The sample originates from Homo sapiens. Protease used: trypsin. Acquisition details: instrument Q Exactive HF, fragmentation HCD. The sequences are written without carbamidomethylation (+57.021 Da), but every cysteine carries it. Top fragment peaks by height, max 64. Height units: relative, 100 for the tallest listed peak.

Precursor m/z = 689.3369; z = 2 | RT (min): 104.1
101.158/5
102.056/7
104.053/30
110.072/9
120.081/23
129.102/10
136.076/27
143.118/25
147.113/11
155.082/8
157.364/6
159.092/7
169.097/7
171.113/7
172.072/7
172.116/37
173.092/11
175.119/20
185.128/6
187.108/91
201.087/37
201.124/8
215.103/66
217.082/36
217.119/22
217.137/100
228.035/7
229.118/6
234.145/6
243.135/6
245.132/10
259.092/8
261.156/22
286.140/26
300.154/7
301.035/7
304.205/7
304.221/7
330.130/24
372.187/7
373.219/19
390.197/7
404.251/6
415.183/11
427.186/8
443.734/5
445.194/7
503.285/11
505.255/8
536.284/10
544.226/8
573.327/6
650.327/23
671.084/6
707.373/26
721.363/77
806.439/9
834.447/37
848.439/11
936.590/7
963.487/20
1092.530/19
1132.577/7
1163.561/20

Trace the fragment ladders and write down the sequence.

Precursor (2+) at m/z 689.3369: neutral mass 1376.659 Da.

y series, C-terminal end first, starting from the mass of water plus a proton (19.018):
y2 217.119: +198.101 = possibly P + T (order not shown)
y3 373.219: +156.100 = R
y4 536.284: +163.065 = Y
y5 650.327: +114.043 = N
y6 721.363: +71.036 = A
y7 834.447: +113.084 = L/I
y8 963.487: +129.040 = E
y9 1092.530: +129.043 = E
y10 1163.561: +71.031 = A
Delta (MH+ - last y): 214.11 = possibly D + V (order not shown)

The b ions, taken from the N-terminus, build up from a proton (1.007):
b2 215.103: +214.096 = possibly D + V (order not shown)
b3 286.140: +71.037 = A
b4 415.183: +129.043 = E
b5 544.226: +129.043 = E

These steps get as far as {214.096}AEELANYR{198.101}, leaving the gaps open. L = Leu or Ile.

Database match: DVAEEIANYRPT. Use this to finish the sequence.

The gap of 214.096 is DV, calculated 214.095.
The gap of 198.101 is PT, calculated 198.100.
Peptide mass: 1376.657 Da (calculated).

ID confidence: confident, 99%
Annotation:
y2: 217.12
y3: 373.22
y4: 536.28
y5: 650.33
y6: 721.36
y7: 834.45
y8: 963.49
y9: 1092.53
y10: 1163.56
b2: 215.10
b3: 286.14
b4: 415.18
b5: 544.23
y1-H2O: 102.06
a2: 187.11
internal-VA-CO: 143.12
internal-VA: 171.11
internal-AE-CO: 173.09
internal-IA: 185.13
internal-AE: 201.09
internal-EI: 243.14
internal-EE: 259.09
internal-VAE: 300.15
internal-AEE: 330.13
internal-ANYR: 505.26
immonium Y: 136.08